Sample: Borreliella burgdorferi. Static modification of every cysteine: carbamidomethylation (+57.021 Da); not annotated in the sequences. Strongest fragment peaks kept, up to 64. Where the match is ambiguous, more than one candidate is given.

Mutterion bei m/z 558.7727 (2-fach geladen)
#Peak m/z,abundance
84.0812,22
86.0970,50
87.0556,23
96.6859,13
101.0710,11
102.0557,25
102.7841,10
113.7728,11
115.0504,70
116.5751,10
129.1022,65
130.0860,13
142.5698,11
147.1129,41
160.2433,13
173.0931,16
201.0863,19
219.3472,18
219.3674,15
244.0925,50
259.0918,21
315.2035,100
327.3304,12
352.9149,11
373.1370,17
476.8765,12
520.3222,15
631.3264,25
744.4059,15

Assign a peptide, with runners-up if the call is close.
1) ENEIY[Phospho]KLK - 99%

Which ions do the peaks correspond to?
- 129.1022: y1-H2O
- 86.0970: imm L/I
- 244.0925: b2
- 147.1129: y1
- 102.0557: a1
- 631.3264: y4
- 87.0556: imm N
- 84.0812: imm K-NH3
- 373.1370: b3
- 744.4059: y5
- 130.0860: y1-NH3

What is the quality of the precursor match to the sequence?
With a calculated m/z of 558.7705, the error comes to +4.0 ppm.

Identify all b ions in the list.
b2 and b3.

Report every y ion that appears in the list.
y1, y4 and y5.